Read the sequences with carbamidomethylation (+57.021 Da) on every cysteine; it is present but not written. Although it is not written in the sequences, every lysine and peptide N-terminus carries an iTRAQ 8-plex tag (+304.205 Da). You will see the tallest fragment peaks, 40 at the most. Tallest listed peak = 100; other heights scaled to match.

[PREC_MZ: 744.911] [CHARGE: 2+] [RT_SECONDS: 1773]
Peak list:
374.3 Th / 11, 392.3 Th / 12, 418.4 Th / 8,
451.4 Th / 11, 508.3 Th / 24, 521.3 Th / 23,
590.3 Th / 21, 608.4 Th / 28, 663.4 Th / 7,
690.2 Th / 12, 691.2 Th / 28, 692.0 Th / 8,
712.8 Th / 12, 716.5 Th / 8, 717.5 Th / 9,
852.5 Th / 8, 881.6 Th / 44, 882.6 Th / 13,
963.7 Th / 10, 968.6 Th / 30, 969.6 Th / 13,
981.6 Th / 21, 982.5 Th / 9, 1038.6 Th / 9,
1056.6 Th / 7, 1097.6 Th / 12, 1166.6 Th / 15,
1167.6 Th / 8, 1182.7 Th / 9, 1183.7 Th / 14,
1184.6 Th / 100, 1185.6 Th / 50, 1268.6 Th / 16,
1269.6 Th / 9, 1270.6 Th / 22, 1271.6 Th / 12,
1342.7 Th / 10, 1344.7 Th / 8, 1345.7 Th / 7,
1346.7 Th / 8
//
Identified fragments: 451.4 = y1, 508.3 = y2, 881.6 = y5, 968.6 = y6, 1097.6 = y7, 392.3 = b1, 521.3 = b2, 608.4 = b3, 852.5 = b5, 981.6 = b6, 1038.6 = b7, 590.3 = b3-18, 882.6 = y5 M+1, 969.6 = y6 M+1, 982.5 = b6 M+1
First choice: SESPFEGK [secure, 99%]
Modifications: only the fixed ones | Chemical formula: C52[13C]14H105N15[15N]2O21 | Calculated monoisotopic mass: 1487.8081 Da | Matched intensity: 41% | Observed mass: 1487.807 Da

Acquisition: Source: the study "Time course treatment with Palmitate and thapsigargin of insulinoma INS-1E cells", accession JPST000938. In terms of species, the sample is from Rattus rattus. Sample details: material: INS-1E insulinoma cells; strain: INS-1E. Digestion enzyme: trypsin. Instrument: LTQ Orbitrap Velos; fragmentation: CID. Fragment masses are of low resolution, good to about 0.5 m/z.